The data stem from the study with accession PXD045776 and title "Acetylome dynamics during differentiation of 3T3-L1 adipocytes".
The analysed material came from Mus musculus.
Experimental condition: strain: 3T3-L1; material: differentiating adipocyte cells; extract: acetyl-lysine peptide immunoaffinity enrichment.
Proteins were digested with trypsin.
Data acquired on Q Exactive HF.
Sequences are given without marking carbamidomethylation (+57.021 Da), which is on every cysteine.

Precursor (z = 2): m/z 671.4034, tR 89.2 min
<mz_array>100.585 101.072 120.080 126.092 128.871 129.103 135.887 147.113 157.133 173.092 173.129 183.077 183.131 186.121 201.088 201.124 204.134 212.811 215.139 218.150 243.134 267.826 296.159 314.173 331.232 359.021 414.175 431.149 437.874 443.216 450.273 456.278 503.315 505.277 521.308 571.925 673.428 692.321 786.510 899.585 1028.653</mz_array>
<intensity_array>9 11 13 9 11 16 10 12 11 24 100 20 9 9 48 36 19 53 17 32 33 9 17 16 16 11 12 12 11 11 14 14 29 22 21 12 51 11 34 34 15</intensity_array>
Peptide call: EALELLK(ac)TAIAK 0.99
PTMs: acetylation on K7; Formula: C61H108N14O19; Mass error: +0.5 ppm; Share of listed intensity explained: 54%; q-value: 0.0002; Organism: Mus musculus
Fragment ions:
Imm-K(ac)-NH3: 126.09
y1-H2O: 129.10
y1: 147.11
a2: 173.09
b2-H2O: 183.08
b2: 201.09
y2-NH3: 201.12
int(LE-CO): 215.14
y2: 218.15
int(LE): 243.13
b3-H2O: 296.16
b3: 314.17
y3: 331.23
b4: 443.22
y5: 503.32
y6: 673.43
y7: 786.51
y8: 899.59
y9: 1028.65